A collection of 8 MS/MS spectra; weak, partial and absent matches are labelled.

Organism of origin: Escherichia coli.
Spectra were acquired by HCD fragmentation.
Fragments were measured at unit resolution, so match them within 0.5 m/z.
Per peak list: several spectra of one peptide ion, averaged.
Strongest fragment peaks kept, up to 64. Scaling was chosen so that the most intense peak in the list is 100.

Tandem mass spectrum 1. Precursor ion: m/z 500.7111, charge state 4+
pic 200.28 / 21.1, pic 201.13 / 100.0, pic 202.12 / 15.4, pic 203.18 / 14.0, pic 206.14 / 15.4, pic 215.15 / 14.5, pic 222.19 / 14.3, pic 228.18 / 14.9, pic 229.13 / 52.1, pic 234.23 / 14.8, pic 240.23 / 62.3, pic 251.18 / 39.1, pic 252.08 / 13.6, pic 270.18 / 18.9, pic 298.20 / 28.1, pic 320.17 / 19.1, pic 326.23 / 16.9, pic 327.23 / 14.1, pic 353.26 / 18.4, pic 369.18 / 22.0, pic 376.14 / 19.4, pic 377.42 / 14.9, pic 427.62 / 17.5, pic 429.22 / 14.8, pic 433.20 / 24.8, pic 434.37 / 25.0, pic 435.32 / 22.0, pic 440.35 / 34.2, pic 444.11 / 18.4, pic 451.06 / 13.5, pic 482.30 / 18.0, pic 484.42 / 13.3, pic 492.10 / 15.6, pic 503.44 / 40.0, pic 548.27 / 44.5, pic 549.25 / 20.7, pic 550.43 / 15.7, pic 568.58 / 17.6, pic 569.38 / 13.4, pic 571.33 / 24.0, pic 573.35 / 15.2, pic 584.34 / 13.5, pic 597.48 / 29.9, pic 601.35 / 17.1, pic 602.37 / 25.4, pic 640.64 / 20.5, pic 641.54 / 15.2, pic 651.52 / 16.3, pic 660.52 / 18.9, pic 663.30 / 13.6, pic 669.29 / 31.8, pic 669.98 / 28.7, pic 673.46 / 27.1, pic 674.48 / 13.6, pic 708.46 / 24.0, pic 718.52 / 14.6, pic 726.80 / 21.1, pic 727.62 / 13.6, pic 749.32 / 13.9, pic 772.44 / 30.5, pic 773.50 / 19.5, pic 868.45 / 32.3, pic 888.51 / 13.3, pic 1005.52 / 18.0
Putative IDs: {"PMFGDN[Deamidated]GSGMHC[Carbamidomethyl]HMSL[Label:13C(6)]SK": "99%"}
Chemical formula: C75[13C]6H124N24O27S4
Protein match: Glutamine synthetase (glnA, P0A9C5)
Protein positions: 260-277
Taxon: Escherichia coli
Labelled peaks: a2 201.13 | b2 229.13 | y2 234.23 | y3 353.26 | b3 376.14 | b4 433.20 | y4 440.35 | y8²⁺ 503.44 | b5 548.27 | b5 isotope 549.25 | y5 571.33 | y10²⁺ 597.48 | b6 663.30 | y12²⁺ 669.29 | y6 708.46 | y13²⁺ 726.80 | y7 868.45 | y8 1005.52

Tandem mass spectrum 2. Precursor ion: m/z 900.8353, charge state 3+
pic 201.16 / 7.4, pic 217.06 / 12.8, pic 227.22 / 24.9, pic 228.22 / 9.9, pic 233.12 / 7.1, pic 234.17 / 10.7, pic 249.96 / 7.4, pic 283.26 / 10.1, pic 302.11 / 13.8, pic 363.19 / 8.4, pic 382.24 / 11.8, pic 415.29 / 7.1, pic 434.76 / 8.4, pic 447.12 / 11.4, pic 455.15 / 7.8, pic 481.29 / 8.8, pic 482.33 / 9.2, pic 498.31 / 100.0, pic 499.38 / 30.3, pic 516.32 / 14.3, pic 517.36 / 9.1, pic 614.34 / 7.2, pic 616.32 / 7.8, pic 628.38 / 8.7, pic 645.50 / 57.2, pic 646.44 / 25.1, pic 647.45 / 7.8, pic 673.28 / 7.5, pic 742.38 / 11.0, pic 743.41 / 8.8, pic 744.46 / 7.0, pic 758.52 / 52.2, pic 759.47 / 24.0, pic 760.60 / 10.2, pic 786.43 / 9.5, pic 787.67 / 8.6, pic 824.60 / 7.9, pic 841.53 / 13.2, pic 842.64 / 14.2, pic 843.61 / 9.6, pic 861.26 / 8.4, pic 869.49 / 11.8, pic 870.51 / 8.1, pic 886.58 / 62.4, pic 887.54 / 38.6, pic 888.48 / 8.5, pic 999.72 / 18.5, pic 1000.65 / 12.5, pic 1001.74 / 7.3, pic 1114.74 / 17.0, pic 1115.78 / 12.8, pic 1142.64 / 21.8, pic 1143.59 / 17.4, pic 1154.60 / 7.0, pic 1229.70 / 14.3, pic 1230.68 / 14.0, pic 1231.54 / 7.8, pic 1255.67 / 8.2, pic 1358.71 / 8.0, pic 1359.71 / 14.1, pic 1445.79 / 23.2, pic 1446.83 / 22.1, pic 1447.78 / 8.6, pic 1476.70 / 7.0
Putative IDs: {"L[Label:13C(6)]IVKPNAVN[Deamidated]GELSEDDIQLFPLLR": "75%", "L[Label:13C(6)]IVKPN[Deamidated]AVNGELSEDDIQLFPLLR": "25%"}
Protein match: Glutaredoxin 2 (grxB, P0AC59)
Protein positions: 157-180
Taxon: Escherichia coli
Labelled peaks (first sequence): y3²⁺ 201.16 | b2 233.12 | y4²⁺ 249.96 | y4-NH3 481.29 | y4 498.31 | y4 isotope 499.38 | b12²⁺ or y5-NH3 628.38 | y5 645.50 | y5 isotope 646.44 | b7 742.38 | y6 758.52 | y6 isotope 759.47 | b8-NH3 824.60 | b8 841.53 | b16-H2O²⁺ 842.64 | y23³⁺ 861.26 | y7-NH3 869.49 | y7-NH3 isotope 870.51 | y7 886.58 | y7 isotope 887.54 | y8 999.72 | y8 isotope 1000.65 | y9 1114.74 | y9 isotope 1115.78 | b11 1142.64 | b11 isotope 1143.59 | y10 1229.70 | y10 isotope 1230.68 | b12 1255.67 | y11 1358.71 | y12 1445.79 | y12 isotope 1446.83

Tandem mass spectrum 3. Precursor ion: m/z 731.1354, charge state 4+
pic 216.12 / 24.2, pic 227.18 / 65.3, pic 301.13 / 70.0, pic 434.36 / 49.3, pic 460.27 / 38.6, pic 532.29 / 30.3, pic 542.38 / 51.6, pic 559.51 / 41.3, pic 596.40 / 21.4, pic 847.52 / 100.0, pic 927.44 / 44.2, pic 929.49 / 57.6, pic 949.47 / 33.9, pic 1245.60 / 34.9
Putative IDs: {"LDANLKDFEAQLASTETQVGNELAPL[Label:13C(6)]K": "60%"}
Labelled peaks: y4 434.36 | b10²⁺ 559.51 | y8 847.52 | y18-H2O²⁺ or y9-NH3 929.49 | b11 1245.60

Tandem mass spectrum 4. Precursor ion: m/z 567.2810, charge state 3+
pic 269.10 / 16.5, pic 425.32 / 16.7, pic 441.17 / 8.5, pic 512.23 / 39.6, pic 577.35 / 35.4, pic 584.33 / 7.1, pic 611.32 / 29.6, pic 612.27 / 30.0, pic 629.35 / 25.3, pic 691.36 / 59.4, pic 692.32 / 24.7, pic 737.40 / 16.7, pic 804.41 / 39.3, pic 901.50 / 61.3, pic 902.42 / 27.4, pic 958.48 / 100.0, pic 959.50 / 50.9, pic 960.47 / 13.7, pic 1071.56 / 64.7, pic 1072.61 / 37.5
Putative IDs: {"AN[Deamidated]GANTVIGPLNWDEK": "75%", "ANGAN[Deamidated]TVIGPLNWDEK": "10%"}
Protein match: Leucine-specific-binding protein (livK, P04816)
Protein positions: 331-346
Taxon: Escherichia coli
Labelled peaks (first sequence): b6-H2O 512.23 | y4 577.35 | b7-H2O 611.32 | b7-NH3 612.27 | b7 629.35 | y5 691.36 | y5 isotope 692.32 | y6 804.41 | y7 901.50 | y7 isotope 902.42 | y8 958.48 | y8 isotope 959.50 | y9 1071.56 | y9 isotope 1072.61

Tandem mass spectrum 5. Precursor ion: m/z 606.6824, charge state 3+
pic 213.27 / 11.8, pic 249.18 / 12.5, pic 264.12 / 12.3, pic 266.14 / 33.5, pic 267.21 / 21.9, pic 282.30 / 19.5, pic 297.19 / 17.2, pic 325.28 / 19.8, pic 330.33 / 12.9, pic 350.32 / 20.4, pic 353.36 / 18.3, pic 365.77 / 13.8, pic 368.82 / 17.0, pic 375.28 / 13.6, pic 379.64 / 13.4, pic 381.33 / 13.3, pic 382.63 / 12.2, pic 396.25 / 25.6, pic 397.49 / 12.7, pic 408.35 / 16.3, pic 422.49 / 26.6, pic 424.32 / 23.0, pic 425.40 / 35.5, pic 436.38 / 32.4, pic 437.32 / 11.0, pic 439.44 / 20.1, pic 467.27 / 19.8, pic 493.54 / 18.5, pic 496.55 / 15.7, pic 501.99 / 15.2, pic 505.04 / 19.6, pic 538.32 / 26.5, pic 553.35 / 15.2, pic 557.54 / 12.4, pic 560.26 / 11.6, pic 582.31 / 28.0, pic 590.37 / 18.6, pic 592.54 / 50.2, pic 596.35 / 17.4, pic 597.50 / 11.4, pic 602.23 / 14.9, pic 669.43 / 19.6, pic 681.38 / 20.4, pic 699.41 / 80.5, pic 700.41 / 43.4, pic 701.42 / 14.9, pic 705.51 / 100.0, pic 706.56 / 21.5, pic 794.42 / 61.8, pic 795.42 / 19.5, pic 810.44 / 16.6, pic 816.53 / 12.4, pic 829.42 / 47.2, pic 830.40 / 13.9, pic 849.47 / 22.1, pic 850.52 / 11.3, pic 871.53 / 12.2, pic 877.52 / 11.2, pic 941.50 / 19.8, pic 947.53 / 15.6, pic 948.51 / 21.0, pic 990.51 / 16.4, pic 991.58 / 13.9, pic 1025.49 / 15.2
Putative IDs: {"HQKPVPAL[Label:13C(6)]NQPGGIVEK": "99%"}
Chemical formula: C75[13C]6H134N24O23
Protein match: Large ribosomal subunit protein uL24 (rplX, P60624)
Protein positions: 45-61
Taxon: Escherichia coli
Labelled peaks: b2 266.14 | y7²⁺ 350.32 | y3 375.28 | b12³⁺ 425.40 | b8²⁺ 439.44 | b9²⁺ 496.55 | b10²⁺ 560.26 | b5 590.37 | y6 602.23 | b6-H2O 669.43 | y7-H2O 681.38 | y7 699.41 | y7 isotope 700.41 | b8 877.52 | y9 941.50

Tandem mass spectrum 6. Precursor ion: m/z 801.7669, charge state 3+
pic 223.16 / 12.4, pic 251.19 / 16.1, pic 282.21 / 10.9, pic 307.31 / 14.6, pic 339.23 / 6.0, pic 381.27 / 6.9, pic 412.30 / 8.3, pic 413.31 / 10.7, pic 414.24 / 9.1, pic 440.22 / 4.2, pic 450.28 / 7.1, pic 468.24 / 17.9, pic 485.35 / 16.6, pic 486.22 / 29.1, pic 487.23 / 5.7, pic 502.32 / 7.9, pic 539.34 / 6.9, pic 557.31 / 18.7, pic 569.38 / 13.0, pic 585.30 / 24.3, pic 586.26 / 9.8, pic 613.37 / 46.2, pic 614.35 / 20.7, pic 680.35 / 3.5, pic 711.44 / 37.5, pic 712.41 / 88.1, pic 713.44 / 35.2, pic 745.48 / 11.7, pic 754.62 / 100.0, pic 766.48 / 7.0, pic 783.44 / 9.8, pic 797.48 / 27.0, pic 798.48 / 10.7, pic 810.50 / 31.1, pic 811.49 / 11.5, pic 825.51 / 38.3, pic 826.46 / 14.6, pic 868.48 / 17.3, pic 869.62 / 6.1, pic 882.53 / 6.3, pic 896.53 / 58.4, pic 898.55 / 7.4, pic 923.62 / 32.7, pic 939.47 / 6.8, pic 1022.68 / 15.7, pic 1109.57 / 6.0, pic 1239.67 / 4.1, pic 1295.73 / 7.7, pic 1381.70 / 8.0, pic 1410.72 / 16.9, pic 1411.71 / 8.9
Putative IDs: {"HIYAQVIAPN[Deamidated]GSEVL[Label:13C(6)]VAASTVEK": "99%"}
Chemical formula: C101[13C]6H173N27O35
Protein match: Large ribosomal subunit protein uL18 (rplR, P0C018)
Protein positions: 34-56
Taxon: Escherichia coli
Labelled peaks: a2 223.16 | b2 251.19 | y5²⁺ 282.21 | b5²⁺ 307.31 | b7²⁺ 413.31 | b4-NH3 468.24 | b4 485.35 | a5 585.30 | b5 613.37 | b5 isotope 614.35 | b6 712.41 | b6 isotope 713.44 | y15-H2O²⁺ 745.48 | y15²⁺ 754.62 | a7 797.48 | b7 825.51 | b7 isotope 826.46 | a8 868.48 | b8 896.53 | y9 923.62 | y10 1022.68 | y13 1295.73 | b13 1381.70 | y14 1410.72 | y14 isotope 1411.71

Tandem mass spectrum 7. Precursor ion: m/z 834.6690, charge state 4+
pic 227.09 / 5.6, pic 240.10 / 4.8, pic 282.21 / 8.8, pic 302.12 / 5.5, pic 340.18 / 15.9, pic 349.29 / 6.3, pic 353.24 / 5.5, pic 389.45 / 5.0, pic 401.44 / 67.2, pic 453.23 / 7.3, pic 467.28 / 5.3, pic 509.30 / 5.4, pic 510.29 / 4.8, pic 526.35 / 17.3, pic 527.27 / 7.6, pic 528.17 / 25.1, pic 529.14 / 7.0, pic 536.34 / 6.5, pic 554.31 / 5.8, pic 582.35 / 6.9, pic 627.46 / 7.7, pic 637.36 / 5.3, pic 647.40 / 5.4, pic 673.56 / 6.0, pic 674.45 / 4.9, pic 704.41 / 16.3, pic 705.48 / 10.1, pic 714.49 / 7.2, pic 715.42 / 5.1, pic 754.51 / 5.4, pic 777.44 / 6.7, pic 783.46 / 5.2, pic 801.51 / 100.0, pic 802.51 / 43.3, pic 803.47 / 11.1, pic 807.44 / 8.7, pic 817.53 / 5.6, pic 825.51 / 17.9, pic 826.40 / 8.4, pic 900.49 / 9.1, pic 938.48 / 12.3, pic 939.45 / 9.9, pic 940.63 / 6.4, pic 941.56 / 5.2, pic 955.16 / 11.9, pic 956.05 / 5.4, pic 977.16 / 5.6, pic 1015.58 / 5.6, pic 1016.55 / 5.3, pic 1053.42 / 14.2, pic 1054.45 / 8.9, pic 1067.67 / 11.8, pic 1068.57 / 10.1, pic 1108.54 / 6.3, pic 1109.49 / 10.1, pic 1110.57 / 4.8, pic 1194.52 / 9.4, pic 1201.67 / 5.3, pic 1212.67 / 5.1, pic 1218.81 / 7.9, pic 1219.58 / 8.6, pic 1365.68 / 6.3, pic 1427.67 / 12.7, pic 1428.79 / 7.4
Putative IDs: {"APLANN[Deamidated]GSVLEQSTPNKWPEWDVPGGQLTTK": "95%", "APLAN[Deamidated]NGSVLEQSTPNKWPEWDVPGGQLTTK": "5%"}
Chemical formula: C148H227N39O49
Protein match: Glucose-1-phosphatase (agp, P19926)
Protein positions: 44-74
Taxon: Escherichia coli
Labelled peaks (first sequence): b3 282.21 | y3 349.29 | b4 353.24 | y8²⁺ 401.44 | b5 467.28 | a6 554.31 | b6 582.35 | y6 647.40 | y7 704.41 | y8-H2O 783.46 | y8 801.51 | y8 isotope 802.51 | b9-H2O or y14²⁺ 807.44 | b9 825.51 | b9 isotope 826.40 | y9 900.49 | b10 938.48 | b18²⁺ 955.16 | y17²⁺ 977.16 | y10 1015.58 | b11 1067.67 | b11 isotope 1068.57 | y11 1201.67 | b22²⁺ 1218.81 | b14-H2O 1365.68 | y13 1427.67

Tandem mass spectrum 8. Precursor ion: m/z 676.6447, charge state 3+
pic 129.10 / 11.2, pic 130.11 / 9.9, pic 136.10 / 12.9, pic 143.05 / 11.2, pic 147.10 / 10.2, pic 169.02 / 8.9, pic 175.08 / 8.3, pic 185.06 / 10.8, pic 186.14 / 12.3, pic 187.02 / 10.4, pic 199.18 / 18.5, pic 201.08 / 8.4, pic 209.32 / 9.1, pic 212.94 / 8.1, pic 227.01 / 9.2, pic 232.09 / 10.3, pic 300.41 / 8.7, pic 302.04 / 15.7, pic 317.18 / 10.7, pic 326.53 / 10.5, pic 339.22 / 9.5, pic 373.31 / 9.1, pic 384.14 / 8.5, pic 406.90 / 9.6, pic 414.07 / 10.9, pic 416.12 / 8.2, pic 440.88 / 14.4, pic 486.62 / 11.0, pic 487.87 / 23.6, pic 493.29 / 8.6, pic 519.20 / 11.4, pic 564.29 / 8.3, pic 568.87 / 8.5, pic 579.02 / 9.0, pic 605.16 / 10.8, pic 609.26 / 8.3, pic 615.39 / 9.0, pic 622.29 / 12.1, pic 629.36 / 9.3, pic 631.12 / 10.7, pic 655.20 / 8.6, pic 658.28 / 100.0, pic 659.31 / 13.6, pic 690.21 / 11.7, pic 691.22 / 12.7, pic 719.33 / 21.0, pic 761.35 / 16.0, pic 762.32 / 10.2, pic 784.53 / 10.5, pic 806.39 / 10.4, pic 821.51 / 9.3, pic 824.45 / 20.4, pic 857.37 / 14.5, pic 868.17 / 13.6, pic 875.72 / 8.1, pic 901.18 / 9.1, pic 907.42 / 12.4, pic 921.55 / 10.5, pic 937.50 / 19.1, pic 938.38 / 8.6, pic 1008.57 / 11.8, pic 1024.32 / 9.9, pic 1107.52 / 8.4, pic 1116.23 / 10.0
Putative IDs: {"NM[Oxidation]QNTMGQVTTSAEQMLK": "60%", "NMQNTM[Oxidation]GQVTTSAEQMLK": "35%"}
Protein match: ATP-dependent lipid A-core flippase (msbA, P60752)
Protein positions: 195-212
Taxon: Escherichia coli
Labelled peaks (first sequence): y1-H2O 129.10 | y1 147.10 | y4 519.20 | b5 605.16 | b12²⁺ 655.20 | b13²⁺ 691.22 | y6 719.33 | y7 806.39 | y8 907.42 | y9 1008.57 | y10 1107.52